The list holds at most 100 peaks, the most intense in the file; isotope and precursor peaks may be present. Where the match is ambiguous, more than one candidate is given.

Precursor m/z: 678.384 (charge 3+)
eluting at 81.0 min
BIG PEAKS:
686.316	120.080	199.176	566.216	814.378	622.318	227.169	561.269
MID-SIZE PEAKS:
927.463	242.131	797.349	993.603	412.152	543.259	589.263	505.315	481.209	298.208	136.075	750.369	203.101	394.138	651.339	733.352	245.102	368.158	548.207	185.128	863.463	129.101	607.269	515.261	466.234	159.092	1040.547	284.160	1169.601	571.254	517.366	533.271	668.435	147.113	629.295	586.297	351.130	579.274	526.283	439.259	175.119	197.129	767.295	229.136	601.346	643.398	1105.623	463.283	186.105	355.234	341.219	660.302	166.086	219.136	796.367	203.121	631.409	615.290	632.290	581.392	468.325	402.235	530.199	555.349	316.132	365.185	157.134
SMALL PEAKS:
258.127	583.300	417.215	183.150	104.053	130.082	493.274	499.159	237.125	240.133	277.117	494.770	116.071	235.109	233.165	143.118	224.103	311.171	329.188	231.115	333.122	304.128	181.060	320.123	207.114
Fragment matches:
104.05: immonium M
129.10: y1-H2O
136.08: immonium Y
147.11: y1
284.16: int. SPV
298.21: b3
355.23: int. IIQ
365.19: y3
402.24: y4-CH4SO
412.15: int. YTM[Oxidation]
439.26: int. PVEI
466.23: y4
468.33: b5
622.32: y6-CH4SO
629.30: y5
668.44: b7
686.32: y6
796.37: y7-H2O
797.35: y7-NH3
814.38: y7
863.46: y8-CH4SO
927.46: y8
993.60: b10
1040.55: y9
1169.60: y10
Peptide: LIALGLSPVEIIQGYTM[Oxidation]AK - 98%
Molecular formula: C93H157N21O27S
Calculated mass: 2032.1279 Da
Bonds covered: 12 of 18
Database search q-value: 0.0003
Observed mass: 2032.130 Da

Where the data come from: The proteins underwent trypsin digestion.